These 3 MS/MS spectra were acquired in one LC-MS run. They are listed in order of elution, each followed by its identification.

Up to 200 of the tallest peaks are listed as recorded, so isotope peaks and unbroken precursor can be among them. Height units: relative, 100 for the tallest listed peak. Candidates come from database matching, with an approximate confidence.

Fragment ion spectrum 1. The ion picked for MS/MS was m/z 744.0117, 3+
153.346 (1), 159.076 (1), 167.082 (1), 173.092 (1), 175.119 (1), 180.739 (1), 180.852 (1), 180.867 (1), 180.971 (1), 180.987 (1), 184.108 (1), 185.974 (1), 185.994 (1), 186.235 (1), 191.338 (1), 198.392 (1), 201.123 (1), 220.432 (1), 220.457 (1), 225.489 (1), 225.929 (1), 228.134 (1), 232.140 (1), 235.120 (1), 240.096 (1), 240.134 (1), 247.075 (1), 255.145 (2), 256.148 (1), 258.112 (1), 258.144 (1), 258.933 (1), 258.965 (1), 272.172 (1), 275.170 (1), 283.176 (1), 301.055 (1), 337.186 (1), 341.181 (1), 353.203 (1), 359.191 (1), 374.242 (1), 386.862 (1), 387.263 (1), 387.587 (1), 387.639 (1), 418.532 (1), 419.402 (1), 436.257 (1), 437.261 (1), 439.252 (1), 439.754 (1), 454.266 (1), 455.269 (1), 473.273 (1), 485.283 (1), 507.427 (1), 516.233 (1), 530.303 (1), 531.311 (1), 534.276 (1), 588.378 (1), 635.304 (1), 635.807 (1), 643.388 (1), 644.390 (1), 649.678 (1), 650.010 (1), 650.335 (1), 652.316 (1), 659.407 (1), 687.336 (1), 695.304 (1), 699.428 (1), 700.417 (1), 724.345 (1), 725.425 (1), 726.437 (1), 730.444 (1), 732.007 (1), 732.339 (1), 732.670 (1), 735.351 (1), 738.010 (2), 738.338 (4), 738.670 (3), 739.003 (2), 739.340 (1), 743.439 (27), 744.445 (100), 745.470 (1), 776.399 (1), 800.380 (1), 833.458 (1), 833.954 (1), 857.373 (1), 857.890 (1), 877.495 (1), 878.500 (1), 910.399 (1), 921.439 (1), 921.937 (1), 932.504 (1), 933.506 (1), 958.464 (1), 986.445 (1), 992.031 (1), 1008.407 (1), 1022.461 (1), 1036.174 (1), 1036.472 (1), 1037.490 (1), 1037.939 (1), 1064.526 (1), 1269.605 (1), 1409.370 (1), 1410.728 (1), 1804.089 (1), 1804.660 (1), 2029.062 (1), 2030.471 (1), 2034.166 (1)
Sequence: QMEKDETVSDCSPHIANIGR
Chance of being right: 90%
Other possibilities: none in contention
Molecular formula: C90H148N28O34S2; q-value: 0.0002; Protein: F-actin-capping protein subunit beta (CAPZB, P47756); Precursor neutral mass: 2229.013 Da; Residues the ladder does not order: Q1-E3, K4-E6, T7-V8, S9-D10, C11-S12, P13-H14, A16-I18
Peak assignments:
y1 +R 175.12
y2 +G 232.14
y5 +ANI 530.30
y6 +I 643.39
y8 +PH 877.50
y8^2+ 439.25
y10^2+ +CS 534.28
y12 +SD 1269.61
y12^2+ 635.30
y14^2+ +TV 735.35
y17^2+ +KDE 921.44
p-H2O^3+ 738.01
p-NH3^3+ 738.34
y8^2+ isotope 439.75
y5 isotope 531.31
y12^2+ isotope 635.81
y6 isotope 644.39
p-NH3^3+ isotope 738.67
p-NH3^3+ 2nd isotope 739.00
p-NH3^3+ 3rd isotope 739.34
y8 isotope 878.50
y17^2+ isotope 921.94

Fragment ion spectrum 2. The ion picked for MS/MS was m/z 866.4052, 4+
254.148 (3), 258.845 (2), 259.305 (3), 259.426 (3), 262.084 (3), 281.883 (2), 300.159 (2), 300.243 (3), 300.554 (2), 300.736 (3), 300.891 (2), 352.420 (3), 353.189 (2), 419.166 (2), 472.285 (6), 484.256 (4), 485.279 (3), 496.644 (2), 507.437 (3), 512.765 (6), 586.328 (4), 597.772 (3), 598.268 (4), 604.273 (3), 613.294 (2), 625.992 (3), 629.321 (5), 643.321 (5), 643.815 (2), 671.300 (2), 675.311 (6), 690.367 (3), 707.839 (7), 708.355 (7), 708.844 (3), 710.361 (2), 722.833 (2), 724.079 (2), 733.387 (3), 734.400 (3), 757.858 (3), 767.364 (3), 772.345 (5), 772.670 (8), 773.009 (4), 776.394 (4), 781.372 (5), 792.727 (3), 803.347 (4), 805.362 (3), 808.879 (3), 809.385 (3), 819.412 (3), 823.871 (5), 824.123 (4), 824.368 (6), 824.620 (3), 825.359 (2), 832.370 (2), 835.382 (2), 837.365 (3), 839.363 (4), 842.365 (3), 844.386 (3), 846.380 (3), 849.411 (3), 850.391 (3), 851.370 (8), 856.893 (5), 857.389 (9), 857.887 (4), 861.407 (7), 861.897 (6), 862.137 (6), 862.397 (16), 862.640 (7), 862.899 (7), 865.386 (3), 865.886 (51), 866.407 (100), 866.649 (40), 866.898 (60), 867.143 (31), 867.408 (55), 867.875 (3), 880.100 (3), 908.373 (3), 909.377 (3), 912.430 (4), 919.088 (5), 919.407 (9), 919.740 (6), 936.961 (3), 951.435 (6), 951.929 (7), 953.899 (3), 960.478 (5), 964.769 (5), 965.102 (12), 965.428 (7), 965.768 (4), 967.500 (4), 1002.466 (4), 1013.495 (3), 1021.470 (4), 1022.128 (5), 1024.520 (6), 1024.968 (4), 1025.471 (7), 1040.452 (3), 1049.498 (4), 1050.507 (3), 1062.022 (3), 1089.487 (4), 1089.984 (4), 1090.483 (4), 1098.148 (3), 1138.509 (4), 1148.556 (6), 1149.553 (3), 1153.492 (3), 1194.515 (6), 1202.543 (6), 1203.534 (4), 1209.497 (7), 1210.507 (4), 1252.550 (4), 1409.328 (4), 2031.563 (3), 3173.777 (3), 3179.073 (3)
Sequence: GLTEGLHGFHVHEFGDNTAGCTSAGPHFNPLSR
Chance of being right: 90%
Other possibilities: none in contention
Molecular formula: C151H220N46O47S; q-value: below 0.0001; Protein: Superoxide dismutase [Cu-Zn] (SOD1, P00441); Precursor neutral mass: 3461.592 Da; Residues the ladder does not order: G1-L2, T3-E4, G8-H10, G15-T18, A19-A24, P26-H27, P30-R33
Peak assignments:
y4 472.29
y5 +N 586.33
y6 +F 733.39
y8 +PH 967.50
y8^2+ 484.26
y9 +G 1024.52
y9^2+ 512.77
y15^2+ 757.86
y19^2+ 951.44
y20^2+ +F 1024.97
y21^2+ +E 1089.49
y22^3+ +H 772.35
y23^3+ +V 805.36
y26^3+ +GFH 919.09
y27^3+ +H 964.77
y28^3+ +L 1002.47
y29^3+ +G 1021.47
y31^3+ +TE 1098.15
y31^4+ 823.87
b7 708.36
b10 +GFH 1049.50
b11 +V 1148.56
b12^2+ +H 643.32
b13^2+ +E 707.84
b14^2+ +F 781.37
y17-NH3^2+ 856.89
b3-H2O 254.15
b7-H2O 690.37
p-H2O^4+ 861.90
p-NH3^4+ 862.14
p^4+ 866.41
internal GCT 262.08
y31^4+ isotope 824.12
y31^4+ 2nd isotope 824.37
y31^4+ 3rd isotope 824.62
y17-NH3^2+ isotope 857.39
y17-NH3^2+ 2nd isotope 857.89
y19^2+ isotope 951.93
y27^3+ isotope 965.10
y27^3+ 2nd isotope 965.43
y27^3+ 3rd isotope 965.77
y20^2+ isotope 1025.47
b10 isotope 1050.51
y21^2+ isotope 1089.98
y21^2+ 2nd isotope 1090.48
b11 isotope 1149.55

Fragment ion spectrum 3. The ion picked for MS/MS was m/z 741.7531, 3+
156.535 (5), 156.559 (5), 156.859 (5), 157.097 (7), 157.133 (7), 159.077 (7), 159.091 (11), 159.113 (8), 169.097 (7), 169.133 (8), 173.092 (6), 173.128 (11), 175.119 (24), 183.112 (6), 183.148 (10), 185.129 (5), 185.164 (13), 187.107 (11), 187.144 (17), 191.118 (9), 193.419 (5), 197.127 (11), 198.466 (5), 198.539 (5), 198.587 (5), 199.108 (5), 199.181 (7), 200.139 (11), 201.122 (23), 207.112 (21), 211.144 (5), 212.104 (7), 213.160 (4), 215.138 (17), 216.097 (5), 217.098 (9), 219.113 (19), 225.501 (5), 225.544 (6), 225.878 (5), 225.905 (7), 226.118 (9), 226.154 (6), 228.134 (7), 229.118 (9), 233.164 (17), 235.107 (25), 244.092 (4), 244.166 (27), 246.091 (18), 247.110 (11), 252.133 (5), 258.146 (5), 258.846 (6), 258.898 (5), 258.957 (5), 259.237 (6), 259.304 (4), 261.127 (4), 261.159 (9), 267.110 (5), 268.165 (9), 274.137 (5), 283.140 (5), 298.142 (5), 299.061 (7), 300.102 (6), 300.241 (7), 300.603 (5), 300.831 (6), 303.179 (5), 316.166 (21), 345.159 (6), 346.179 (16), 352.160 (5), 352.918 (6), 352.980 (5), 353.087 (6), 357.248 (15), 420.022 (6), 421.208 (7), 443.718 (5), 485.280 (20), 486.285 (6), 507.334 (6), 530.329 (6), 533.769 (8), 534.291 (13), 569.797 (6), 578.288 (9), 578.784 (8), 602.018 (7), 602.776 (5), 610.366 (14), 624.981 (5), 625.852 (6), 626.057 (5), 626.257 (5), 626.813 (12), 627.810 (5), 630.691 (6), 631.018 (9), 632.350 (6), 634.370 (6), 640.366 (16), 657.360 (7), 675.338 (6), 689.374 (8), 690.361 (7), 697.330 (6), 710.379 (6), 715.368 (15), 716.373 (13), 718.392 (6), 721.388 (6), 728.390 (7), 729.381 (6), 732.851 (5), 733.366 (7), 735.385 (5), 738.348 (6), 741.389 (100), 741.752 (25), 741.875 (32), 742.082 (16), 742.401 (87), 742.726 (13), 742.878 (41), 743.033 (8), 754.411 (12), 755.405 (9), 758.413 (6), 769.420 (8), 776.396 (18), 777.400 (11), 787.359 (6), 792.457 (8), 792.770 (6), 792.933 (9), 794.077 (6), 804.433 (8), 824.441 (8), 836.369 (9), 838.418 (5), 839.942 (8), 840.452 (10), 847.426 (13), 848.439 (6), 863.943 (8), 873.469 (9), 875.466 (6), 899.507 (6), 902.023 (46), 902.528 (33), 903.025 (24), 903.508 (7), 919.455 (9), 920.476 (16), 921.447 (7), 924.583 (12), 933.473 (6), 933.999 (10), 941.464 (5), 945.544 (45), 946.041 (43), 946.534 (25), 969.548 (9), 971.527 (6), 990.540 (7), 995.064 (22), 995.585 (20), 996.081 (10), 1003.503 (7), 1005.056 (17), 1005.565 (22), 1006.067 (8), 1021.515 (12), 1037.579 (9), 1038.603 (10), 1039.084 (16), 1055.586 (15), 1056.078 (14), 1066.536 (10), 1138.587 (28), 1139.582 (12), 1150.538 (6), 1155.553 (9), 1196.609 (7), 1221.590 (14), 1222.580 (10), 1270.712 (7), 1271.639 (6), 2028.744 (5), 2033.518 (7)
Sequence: FSVSPVVRVAVEAKNPADLPK
Chance of being right: 99%
Other possibilities: none in contention
Molecular formula: C101H167N27O29; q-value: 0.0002; Protein: Elongation factor 2 (EEF2, P13639); Precursor neutral mass: 2222.237 Da; Residues the ladder does not order: P5-E12, A13-K14, P16-D18
Peak assignments:
y2 +PK 244.17
y3 +L 357.25
y6 +PAD 640.37
y7 +N 754.41
y17^2+ 902.02
y18^2+ +S 945.54
y19^2+ +V 995.06
y20^2+ +S 1038.60
b2 +FS 235.11
b4 +VS 421.21
b12 1270.71
b15^2+ +AKN 792.46
b18^2+ +PAD 934.00
b19^2+ +L 990.54
b20^2+ +P 1039.08
y2-H2O 226.15
b2-H2O 217.10
b3-H2O 316.17
a2 207.11
p^3+ 741.75
internal SVS 274.14
internal NPA 283.14
p^3+ isotope 742.08
y17^2+ isotope 902.53
y17^2+ 2nd isotope 903.03
y18^2+ isotope 946.04
y18^2+ 2nd isotope 946.53

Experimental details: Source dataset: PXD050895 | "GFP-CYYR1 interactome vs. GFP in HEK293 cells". The sample is from Homo sapiens. Conditions of this sample: strain: HEK293; material: cell lysate; extract: GFP-Trap affinity pull-down. Enzyme used for proteolysis: trypsin. Acquisition: HCD on Q Exactive HF-X.